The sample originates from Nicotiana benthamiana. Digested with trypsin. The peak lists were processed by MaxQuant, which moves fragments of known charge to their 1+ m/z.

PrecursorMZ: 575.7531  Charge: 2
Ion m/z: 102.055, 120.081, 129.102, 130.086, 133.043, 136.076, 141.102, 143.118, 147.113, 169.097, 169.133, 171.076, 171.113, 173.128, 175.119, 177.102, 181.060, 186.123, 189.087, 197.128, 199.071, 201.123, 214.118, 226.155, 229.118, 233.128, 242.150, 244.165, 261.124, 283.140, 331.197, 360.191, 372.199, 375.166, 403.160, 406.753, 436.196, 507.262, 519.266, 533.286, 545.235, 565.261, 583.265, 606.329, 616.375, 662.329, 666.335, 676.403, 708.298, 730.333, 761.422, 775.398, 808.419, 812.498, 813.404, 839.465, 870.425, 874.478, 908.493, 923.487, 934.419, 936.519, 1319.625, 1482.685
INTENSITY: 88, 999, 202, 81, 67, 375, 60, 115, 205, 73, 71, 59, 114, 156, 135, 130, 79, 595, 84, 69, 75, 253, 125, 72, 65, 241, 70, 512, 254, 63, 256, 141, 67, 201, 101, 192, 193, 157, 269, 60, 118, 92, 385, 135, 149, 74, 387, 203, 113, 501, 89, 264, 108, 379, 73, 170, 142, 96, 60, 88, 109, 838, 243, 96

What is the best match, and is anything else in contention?
ESGFFFNM(ox)R - secure

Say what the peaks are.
{"120.081": "immonium F", "730.333": "y5", "666.335": "y5-CH4SO", "583.265": "y4", "519.266": "y4-CH4SO", "436.196": "y3", "870.425": "y7-CH4SO", "175.119": "y1", "934.419": "y7", "403.160": "b4-H2O", "102.055": "a1", "189.087": "a2", "199.071": "b2-H2O", "813.404": "y6-CH4SO", "372.199": "y3-CH4SO"}

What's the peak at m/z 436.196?
m/z 436.196 corresponds to y3, i.e. the last 3 residues (NMR), charge 1+.

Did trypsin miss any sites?
The peptide contains none.

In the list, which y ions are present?
y1, y3, y4, y5 and y7.

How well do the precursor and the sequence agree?
Computed m/z 575.7529, giving +0.3 ppm error.